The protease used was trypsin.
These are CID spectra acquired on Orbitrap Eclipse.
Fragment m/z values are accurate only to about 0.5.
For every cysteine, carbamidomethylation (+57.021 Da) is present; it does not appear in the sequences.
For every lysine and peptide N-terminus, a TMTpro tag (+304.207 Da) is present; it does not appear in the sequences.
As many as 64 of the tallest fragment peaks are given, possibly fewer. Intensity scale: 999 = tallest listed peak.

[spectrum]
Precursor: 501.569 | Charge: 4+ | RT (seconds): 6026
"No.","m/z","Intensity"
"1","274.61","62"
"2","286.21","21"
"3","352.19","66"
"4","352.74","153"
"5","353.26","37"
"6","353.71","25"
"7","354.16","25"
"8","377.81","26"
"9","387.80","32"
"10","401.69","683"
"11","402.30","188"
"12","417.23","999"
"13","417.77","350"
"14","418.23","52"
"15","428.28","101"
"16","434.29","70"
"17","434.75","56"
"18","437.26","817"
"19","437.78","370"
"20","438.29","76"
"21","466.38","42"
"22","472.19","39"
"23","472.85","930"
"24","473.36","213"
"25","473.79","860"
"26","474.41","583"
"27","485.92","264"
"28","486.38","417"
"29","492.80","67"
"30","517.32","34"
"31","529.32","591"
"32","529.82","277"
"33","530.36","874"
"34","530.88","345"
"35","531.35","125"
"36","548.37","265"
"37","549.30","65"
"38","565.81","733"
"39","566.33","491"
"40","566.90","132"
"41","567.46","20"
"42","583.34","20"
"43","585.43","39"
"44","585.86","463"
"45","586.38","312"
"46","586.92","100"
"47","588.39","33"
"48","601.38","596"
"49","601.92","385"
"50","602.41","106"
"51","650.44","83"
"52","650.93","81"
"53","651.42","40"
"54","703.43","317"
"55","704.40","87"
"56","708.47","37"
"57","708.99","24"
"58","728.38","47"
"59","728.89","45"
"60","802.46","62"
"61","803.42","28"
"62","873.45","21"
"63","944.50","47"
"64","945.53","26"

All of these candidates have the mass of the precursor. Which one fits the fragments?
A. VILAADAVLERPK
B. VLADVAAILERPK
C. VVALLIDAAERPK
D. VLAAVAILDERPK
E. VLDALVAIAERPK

The answer is VLADVAAILERPK, option B.

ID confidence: firm
Fragment assignments: y2+ = 548.37 | y4++ = 417.23 | y7++ = 565.81 | y8++ = 601.38 | y10++ = 708.47 | b2+ = 517.32 | b3+ = 588.39 | b4+ = 703.43 | b5+ = 802.46 | b6+ = 873.45 | b6++ = 437.26 | b7+ = 944.50 | b8++ = 529.32 | b9++ = 585.86 | b10++ = 650.44 | b6-H2O++ or y9-H2O+++ = 428.28 | b7++ or y10+++ = 472.85 | y6++ or y2-H2O+ = 530.36 | y2+ isotope = 549.30 | b5+ isotope = 803.42 | b7+ isotope = 945.53